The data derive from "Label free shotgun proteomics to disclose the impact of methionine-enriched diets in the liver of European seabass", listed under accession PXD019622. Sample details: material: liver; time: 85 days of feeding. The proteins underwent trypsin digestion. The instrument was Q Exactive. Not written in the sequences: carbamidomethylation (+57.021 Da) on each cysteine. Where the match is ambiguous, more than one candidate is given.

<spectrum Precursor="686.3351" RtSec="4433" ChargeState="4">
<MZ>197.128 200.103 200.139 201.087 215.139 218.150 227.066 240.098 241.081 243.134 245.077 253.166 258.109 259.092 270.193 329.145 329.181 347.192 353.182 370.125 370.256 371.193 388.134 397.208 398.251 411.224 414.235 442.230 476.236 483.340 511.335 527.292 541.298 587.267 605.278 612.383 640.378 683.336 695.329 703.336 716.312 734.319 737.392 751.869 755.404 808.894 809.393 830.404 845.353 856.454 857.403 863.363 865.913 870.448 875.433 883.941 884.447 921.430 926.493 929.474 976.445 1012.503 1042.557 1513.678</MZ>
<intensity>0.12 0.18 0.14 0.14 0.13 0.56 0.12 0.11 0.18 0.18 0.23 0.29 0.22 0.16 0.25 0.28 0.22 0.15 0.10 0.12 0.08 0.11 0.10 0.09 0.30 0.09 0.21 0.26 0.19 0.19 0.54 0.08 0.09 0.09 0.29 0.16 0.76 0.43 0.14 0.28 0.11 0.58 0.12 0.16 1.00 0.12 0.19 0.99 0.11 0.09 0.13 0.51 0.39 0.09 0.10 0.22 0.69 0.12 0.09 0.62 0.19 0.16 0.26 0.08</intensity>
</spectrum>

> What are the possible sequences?
#1 LRQLEDEQNNLREQLEEEEEAK [very high, 99%]

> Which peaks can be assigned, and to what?
200.139	y2-H2O
201.087	EA internal
215.139	LE-CO internal
218.150	y2
227.066	ED-H2O internal
240.098	EQ-H2O internal
241.081	EE-H2O internal
243.134	LE internal
245.077	ED internal
253.166	b2-NH3
258.109	EQ internal
259.092	EE internal
270.193	b2
329.181	y3-H2O
347.192	y3
353.182	QLE-H2O internal
370.125	EEE-H2O internal
370.256	a3
371.193	QLE internal
388.134	EEE internal
398.251	b3
476.236	y4
483.340	a4
511.335	b4
527.292	RQLE internal
587.267	y5-H2O
605.278	y5
612.383	a5
640.378	b5
695.329	y11^2
716.312	y6-H2O
734.319	y6
737.392	b6-H2O
751.869	y12^2
755.404	b6
808.894	y13^2
809.393	y13^2 M+1
845.353	y7-H2O
856.454	a7
857.403	y14-NH3^2
863.363	y7
865.913	y14^2
875.433	b14-NH3^2
883.941	b14^2
884.447	b7
921.430	y15-NH3^2
976.445	y8
1012.503	b8